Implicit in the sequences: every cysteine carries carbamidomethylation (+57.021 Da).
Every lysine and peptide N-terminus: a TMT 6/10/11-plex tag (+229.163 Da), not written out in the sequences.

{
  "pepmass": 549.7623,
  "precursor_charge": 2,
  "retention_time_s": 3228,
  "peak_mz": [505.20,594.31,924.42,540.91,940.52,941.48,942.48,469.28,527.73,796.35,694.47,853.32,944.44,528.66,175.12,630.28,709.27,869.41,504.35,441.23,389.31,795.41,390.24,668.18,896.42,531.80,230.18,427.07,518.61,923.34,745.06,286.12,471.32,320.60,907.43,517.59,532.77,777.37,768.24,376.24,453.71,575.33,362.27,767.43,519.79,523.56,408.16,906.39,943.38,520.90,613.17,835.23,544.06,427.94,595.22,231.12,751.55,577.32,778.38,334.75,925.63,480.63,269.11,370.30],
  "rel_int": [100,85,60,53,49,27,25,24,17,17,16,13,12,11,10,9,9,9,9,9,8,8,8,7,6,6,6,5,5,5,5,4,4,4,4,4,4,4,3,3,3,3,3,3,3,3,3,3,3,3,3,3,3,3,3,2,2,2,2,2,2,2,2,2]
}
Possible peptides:
#1 CDYQGAR (prob. 0.99)
PTMs: only the fixed ones; Formula: C42[13C]4H72N13[15N]O15S; Calculated monoisotopic mass: 1097.5127 Da; Precursor mass error: -2.4 ppm; Cleavages seen: 5 of 6; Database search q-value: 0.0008; Taxon: Rattus norvegicus; Residues the ladder does not order: Y3-Q4
Peak annotations:
m/z 175.12: y1
m/z 594.31: y5
m/z 709.27: y6
m/z 390.24: b1
m/z 505.20: b2
m/z 796.35: b4
m/z 853.32: b5
m/z 924.42: b6
m/z 286.12: y3-NH3
m/z 577.32: y5-NH3
m/z 906.39: b6-H2O
m/z 907.43: b6-NH3
m/z 362.27: a1
m/z 896.42: a6
m/z 540.91: precursor-H2O++
m/z 595.22: y5 13C

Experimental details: The biological source of the sample is Rattus norvegicus. The sample: strain: Han Wistar (RjHan:WI); time: 12 weeks on diet; diet: CDAA and CSAA animals mixed in one TMT plex. Digest: trypsin. MS/MS on Orbitrap Fusion Lumos, fragmentation by CID. Fragment tolerance: 0.5 m/z.